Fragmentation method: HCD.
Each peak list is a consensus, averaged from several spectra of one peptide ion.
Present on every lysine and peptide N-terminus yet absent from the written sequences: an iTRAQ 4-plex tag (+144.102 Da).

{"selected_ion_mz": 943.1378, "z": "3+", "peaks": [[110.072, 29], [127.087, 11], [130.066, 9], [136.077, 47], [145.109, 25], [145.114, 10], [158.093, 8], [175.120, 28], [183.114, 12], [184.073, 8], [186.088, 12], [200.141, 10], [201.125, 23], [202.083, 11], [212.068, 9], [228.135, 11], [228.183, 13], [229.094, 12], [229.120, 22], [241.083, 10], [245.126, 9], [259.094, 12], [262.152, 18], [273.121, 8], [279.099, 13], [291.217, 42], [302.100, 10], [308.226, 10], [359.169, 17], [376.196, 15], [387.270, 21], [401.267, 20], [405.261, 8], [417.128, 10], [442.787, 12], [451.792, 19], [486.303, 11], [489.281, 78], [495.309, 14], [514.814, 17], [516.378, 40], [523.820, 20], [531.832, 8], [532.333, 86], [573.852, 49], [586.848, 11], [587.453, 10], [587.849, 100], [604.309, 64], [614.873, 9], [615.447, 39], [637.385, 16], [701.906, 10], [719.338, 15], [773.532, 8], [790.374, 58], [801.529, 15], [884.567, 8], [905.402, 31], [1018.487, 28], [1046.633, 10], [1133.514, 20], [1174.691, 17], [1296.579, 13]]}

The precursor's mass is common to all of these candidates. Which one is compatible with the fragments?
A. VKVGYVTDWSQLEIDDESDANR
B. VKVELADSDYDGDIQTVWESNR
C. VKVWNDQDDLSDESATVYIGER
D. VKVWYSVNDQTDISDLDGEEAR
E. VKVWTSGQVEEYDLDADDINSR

Which one? E, VKVWTSGQVEEYDLDADDINSR. b and y ions matched to peaks: 4 for A, 6 for B, 6 for C, 6 for D and 24 for E.

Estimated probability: 99%
Fragment matches:
- y1, 175.12
- y2, 262.15
- y3, 376.20
- y4, 489.28
- y5, 604.31
- y6, 719.34
- y7, 790.37
- y8, 905.40
- y9, 1018.49
- y10, 1133.51
- y11, 1296.58
- b2, 516.38
- b3, 615.45
- b3^2, 308.23
- b4, 801.53
- b4^2, 401.27
- b5^2, 451.79
- b6^2, 495.31
- b7, 1046.63
- b7^2, 523.82
- b8, 1174.69
- b8^2, 587.85
- b9^2, 637.39
- b10^2, 701.91
- y1-NH3, 158.09
- y2-NH3, 245.13
- y3-NH3, 359.17
- b5-H2O, 884.57
- b5-H2O^2, 442.79
- b6-H2O^2, 486.30
- b7-H2O^2, 514.81
- a3, 587.45
- a4, 773.53
- int(NS-H2O), 184.07
- int(GQ), 186.09
- int(QV-CO), 200.14
- int(VE-CO), 201.13
- int(NS), 202.08
- int(QV), 228.14
- int(VE), 229.12
- int(EE-H2O), 241.08
- int(EE), 259.09
- int(SGQ), 273.12
- int(YD), 279.10
- int(DAD), 302.10
- int(DADD), 417.13
- Y immonium, 136.08
- cleaved tag, 145.11